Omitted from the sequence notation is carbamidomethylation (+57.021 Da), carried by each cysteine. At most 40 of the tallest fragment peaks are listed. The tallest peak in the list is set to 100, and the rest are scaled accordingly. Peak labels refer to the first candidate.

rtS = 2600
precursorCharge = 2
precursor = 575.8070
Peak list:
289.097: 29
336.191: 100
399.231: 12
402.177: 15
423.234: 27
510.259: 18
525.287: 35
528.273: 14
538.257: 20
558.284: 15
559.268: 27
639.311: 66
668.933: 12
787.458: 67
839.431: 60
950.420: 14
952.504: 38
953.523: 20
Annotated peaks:
y3	423.234
y8++	525.287
y4	538.257
y5	639.311
y6	839.431
y7	952.504
ID: TPLK[Lactyl]TDTFR
How sure: 0.90
Chemical formula: C51H83N13O17
Error: -3.1 ppm
Bonds covered: 6 of 8
Precursor neutral mass: 1149.599 Da
Stretches of unproven order: T7-R9

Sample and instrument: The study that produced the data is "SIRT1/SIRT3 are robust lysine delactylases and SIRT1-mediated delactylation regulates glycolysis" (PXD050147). Organism: Homo sapiens. Conditions of this sample: strain: HepG2; material: cells; health: hepatoblastoma; genotype: SIRT1 knockout; extract: lysine lactylation peptide enrichment (pan anti-Kla). Peptides were generated by digestion with trypsin. MS2 spectra: HCD, acquired on Q Exactive HF.